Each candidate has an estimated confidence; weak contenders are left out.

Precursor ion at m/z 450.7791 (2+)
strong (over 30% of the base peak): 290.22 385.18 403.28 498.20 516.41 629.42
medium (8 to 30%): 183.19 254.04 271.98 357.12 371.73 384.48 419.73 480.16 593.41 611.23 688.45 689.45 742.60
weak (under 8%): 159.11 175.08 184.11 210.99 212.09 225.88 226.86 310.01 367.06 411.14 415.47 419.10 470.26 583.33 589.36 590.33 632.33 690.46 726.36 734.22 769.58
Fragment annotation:
y1 +R	175.08
y2 +D	290.22
y3 +L	403.28
y4 +I	516.41
y5 +I	629.42
y6 +I	742.60
y6++	371.73
b2 +GT	159.11
b4 +II	385.18
b5 +I	498.20
b7 +LD	726.36
b3-H2O	254.04
b5-H2O	480.16
b6-H2O	593.41
a5	470.26
b3 or y2-H2O	271.98
b6 or y5-H2O	611.23
Likeliest peptide: GTIIILDR
Est. probability: 99%
Modifications: none; Elemental formula: C40H73N11O12; Calculated mass: 899.5440 Da; Mass error: -0.4 ppm; Explained intensity: 76%; Bonds covered: 6 of 7; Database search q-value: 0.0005; From protein: 3'-5' exonuclease DinG (dinG, P54394); Position in protein: 887-894; Observed mass: 899.544 Da

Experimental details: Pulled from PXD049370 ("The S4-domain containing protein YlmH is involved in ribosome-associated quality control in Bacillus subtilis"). Source organism: Bacillus subtilis subsp. subtilis str. 168. Experimental condition: strain: 168; material: cells; medium: LB; extract: anti-FLAG affinity pull-down, in-gel tryptic digest. Protease used: trypsin. The spectra were recorded on Q Exactive Plus. Expect fragment mass errors of up to 0.5 m/z.